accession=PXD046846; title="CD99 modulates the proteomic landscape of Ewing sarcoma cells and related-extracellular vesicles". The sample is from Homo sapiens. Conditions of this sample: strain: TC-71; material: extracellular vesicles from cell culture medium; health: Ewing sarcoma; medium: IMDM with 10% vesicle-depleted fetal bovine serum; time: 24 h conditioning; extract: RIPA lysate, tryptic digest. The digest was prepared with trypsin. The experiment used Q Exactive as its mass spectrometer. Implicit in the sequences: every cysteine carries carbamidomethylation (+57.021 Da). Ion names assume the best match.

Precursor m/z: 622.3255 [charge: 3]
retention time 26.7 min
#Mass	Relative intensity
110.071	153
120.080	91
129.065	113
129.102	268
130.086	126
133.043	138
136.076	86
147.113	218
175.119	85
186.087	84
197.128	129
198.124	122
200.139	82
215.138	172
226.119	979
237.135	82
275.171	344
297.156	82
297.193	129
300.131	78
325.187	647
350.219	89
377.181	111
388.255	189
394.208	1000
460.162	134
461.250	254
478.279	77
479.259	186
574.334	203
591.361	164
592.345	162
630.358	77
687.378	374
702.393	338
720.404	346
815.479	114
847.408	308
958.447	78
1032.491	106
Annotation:
687.378: y7
720.404: b6
275.171: y3
702.393: b6-18
847.408: y8
129.102: y1-18
461.250: b4-18
147.113: y1
574.334: b5-18
388.255: y4
479.259: b4
215.138: a2
592.345: b5
110.071: Imm-H
133.043: Imm-C(cam)
460.162: internal QCGN
130.086: y1-17
815.479: b7-18
129.065: internal GA
1032.491: y10
350.219: internal IVH
186.087: internal GQ
237.135: internal VH
200.139: y2-18
300.131: internal GNQ
958.447: y9-17
630.358: y6
478.279: internal VHIQ
Proposed sequence: EIVHIQIGQCGNQIGAK (high, 99%)
Precursor mass error: -4.2 ppm | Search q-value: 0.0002 | Protein's organism: Homo sapiens | Order not shown by the fragments: E1-H4, G8-Q9, N12-Q13, G15-A16